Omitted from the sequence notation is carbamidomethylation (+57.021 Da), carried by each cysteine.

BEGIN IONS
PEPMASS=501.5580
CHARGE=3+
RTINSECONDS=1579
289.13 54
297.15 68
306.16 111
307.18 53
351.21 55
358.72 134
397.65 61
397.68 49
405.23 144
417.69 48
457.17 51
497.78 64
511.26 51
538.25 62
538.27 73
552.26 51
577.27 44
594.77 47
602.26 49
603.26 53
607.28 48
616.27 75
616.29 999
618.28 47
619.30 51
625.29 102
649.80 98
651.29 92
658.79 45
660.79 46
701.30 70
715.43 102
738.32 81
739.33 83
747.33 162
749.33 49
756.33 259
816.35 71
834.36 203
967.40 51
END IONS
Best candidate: GEIHTMSMD[Dehydrated]GGVMR - 85%
Formula: C60H99N19O20S3; Calculated monoisotopic mass: 1501.6476 Da; Share of listed intensity explained: 60%; Bond coverage: 8 of 13; Organism: Caulobacter vibrioides; Observed mass: 1501.652 Da; Residues the ladder does not order: G1-E2, H4-T5, D9-G11, M13-R14
Annotation: 289.13: y2-NH3, 306.16: y2, 405.23: y3, 538.27: b5, 602.26: y11++, 616.29: y6, 649.80: y12-H2O++, 651.29: b6-H2O, 658.79: y12++, 738.32: b7-H2O, 747.33: y7, 756.33: b7, 816.35: y8-H2O, 834.36: y8

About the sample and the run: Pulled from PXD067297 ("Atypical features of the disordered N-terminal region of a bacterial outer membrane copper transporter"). Sample: Caulobacter vibrioides NA1000. Experimental condition: strain: NA1000; medium: PYE. Protein cleavage by trypsin. The instrument was timsTOF Pro.